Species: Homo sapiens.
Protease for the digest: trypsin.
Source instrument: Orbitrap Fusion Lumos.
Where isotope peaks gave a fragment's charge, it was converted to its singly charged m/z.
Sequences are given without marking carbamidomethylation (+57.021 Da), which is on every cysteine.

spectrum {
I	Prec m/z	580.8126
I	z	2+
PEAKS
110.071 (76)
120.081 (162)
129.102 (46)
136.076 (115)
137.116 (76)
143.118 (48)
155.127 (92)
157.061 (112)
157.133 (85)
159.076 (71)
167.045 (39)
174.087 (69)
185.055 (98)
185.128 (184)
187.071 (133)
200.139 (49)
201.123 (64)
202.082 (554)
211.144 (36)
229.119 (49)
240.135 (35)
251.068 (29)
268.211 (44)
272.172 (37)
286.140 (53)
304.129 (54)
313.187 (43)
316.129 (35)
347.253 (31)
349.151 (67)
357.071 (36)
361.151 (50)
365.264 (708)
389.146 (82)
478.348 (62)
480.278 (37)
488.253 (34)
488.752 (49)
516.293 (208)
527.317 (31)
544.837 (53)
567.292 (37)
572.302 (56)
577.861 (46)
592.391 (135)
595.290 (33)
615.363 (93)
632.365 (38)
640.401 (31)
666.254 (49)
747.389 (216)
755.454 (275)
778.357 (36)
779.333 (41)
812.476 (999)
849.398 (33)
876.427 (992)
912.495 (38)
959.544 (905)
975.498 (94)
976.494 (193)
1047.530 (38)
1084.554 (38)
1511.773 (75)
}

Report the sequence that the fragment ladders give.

The neutral mass calculated from the precursor m/z 580.8126 and charge 2+ is 1159.611 Da.

Beginning at water plus a proton (19.018), read the y ions from the C-terminus:
y1 155.127: +136.109 = K(+8.01)
y2 268.211: +113.084 = L/I
y3 365.264: +97.053 = P
y4 478.348: +113.084 = L/I
y5 592.391: +114.043 = N
y6 755.454: +163.063 = Y
y7 812.476: +57.022 = G
y8 959.544: +147.068 = F
Whole peptide (MH+) minus the last y ion: 201.07 = a gap that may be N + S (this step gives no order)

b ions, from the N-terminus, starting at a proton (1.007):
b2 202.082: +201.075 = a gap that may be N + S (this step gives no order)
b3 349.151: +147.069 = F

That gives [201.075 Da]FGYNLPLK[+8.0142]; these steps do not settle the rest. I and L are not distinguished.

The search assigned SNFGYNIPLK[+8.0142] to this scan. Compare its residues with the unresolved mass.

SN weighs 201.075, for the gap of 201.075.
Total: 1159.612 Da calculated, 1159.611 Da from the precursor.

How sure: 0.99
Annotation:
m/z 120.08: immonium F
m/z 136.08: immonium Y
m/z 137.12: y1-H2O
m/z 155.13: y1
m/z 174.09: a2
m/z 185.06: b2-NH3
m/z 202.08: b2
m/z 211.14: internal-IP
m/z 268.21: y2
m/z 347.25: y3-H2O
m/z 349.15: b3
m/z 365.26: y3
m/z 389.15: b4-NH3
m/z 478.35: y4
m/z 480.28: y8^2
m/z 488.25: internal-YNIP
m/z 572.30: precursor-NH3^2
m/z 592.39: y5
m/z 666.25: b6-NH3
m/z 755.45: y6
m/z 778.36: b7-H2O
m/z 779.33: b7-NH3
m/z 812.48: y7
m/z 959.54: y8